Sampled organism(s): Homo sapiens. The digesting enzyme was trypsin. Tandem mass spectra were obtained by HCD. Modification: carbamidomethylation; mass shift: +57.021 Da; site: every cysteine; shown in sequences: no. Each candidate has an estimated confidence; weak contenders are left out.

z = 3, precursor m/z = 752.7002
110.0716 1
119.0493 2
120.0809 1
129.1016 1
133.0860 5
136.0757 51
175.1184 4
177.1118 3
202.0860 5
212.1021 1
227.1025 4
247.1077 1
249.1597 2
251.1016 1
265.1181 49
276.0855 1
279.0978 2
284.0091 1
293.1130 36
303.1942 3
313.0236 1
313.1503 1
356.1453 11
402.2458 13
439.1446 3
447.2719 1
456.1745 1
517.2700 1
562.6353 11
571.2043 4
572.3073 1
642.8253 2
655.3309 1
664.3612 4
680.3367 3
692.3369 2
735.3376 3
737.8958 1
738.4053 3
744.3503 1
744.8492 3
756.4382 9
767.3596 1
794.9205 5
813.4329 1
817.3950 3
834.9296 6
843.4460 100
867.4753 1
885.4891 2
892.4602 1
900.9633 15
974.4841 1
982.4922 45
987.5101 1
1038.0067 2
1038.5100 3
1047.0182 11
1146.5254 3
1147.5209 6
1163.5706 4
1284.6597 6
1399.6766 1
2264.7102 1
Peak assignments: imm. H (110.07), imm. F (120.08), imm. Y (136.08), y1 (175.12), PN internal (212.10), YD-CO internal (251.10), a2 (265.12), YD internal (279.10), b2 (293.11), y3 (402.25), b3 (456.17), y4 (517.27), b4 (571.20), y9(2+) (572.31), y16(3+) (655.33), y11(2+) (664.36), y5 (680.34), y12(2+) (737.90), y13(2+) (794.92), y6 (817.40), y14-NH3(2+) (834.93), y14(2+) (843.45), y15-NH3(2+) (892.46), y15(2+) (900.96), y16(2+) (982.49), y8 (987.51), y17-H2O(2+) (1038.01), y17-NH3(2+) (1038.51), y17(2+) (1047.02)
Ranking:
#1 YEYDPNFAIRGLHYDVQR [very high, 99%]
Modifications: none
Mass error: +1.2 ppm
Precursor neutral mass: 2255.079 Da